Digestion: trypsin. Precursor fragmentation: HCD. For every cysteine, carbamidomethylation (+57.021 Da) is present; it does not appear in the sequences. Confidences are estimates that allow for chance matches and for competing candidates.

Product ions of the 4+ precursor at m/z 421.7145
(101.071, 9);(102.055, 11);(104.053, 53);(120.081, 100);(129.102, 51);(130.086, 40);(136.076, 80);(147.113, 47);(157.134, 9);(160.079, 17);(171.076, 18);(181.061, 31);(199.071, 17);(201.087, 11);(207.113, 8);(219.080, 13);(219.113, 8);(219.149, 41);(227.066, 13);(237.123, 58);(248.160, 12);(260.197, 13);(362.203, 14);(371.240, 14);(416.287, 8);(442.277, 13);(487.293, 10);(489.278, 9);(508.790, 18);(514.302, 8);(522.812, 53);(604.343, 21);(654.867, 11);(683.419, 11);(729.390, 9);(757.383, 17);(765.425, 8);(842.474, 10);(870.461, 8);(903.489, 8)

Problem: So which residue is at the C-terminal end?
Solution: K, lysine.

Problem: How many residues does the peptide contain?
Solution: Number of residues: 14.

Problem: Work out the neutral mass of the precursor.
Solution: 1682.829 Da, which is the difference m/z − 1.00728 multiplied by 4.

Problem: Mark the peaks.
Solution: 147.113 (y1); 248.160 (y2); 362.203 (y3); 487.293 (y8^2); 522.812 (y9^2); 604.343 (y10^2); 654.867 (y11^2); 129.102 (y1-18); 130.086 (y1-17); 514.302 (y9-17^2); 227.066 (b2-18); 102.055 (a1); 104.053 (immonium M); 136.076 (immonium Y)

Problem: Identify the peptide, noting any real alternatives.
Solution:
  EDMTYAVRKLDNTK	99%

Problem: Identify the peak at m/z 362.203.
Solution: The peak at m/z 362.203 comes from y3, that is, the last 3 residues (NTK), charge 1+.

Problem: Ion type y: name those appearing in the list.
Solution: y1, y2, y3, y8, y9, y10 and y11.

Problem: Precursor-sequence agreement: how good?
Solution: Against the calculated m/z of 421.7147, the error is -0.5 ppm.

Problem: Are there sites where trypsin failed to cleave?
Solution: It contains 2, located after R8 and K9.